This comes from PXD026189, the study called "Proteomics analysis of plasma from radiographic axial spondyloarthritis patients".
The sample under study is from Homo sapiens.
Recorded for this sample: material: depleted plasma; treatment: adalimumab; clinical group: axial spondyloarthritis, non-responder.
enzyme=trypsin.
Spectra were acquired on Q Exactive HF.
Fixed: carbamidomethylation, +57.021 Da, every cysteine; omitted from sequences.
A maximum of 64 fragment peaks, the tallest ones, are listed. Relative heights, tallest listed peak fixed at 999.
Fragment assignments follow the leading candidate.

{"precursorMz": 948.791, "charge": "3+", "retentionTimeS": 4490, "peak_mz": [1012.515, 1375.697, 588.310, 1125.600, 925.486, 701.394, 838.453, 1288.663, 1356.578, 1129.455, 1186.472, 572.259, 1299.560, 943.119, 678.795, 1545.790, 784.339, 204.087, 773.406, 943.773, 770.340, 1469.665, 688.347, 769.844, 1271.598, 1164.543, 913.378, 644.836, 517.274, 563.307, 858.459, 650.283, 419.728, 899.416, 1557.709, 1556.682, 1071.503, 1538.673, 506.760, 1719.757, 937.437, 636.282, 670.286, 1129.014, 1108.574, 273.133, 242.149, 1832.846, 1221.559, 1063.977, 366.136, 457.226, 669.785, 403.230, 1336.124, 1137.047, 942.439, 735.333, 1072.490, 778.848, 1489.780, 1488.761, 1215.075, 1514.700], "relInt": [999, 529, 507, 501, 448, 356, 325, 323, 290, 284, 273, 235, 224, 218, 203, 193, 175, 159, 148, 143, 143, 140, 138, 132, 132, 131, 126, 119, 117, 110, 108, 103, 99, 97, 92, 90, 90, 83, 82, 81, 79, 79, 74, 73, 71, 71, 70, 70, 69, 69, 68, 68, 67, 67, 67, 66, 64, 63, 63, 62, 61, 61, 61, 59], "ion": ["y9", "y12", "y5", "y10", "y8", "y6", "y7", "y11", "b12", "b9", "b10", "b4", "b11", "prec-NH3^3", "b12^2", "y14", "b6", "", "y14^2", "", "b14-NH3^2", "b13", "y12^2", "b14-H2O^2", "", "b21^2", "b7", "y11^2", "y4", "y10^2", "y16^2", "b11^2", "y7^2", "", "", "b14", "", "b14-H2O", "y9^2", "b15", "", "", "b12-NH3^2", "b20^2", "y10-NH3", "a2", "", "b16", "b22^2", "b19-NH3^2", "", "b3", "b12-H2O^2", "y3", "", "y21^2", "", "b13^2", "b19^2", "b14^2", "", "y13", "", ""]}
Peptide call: NWRDPDQ(+0.98)TDGLGLSYLSSHIANVER
Conf.: 99%
PTMs: deamidation on Q7 | Calculated mass: 2843.3474 Da | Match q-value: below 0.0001 | Protein match: Gelsolin (GSN, P06396) | Position in protein: 395-419 | Organism: Homo sapiens | Precursor neutral mass: 2843.351 Da | Order not shown by the fragments: N1-R3, P5-D6, T8-D9, V23-R25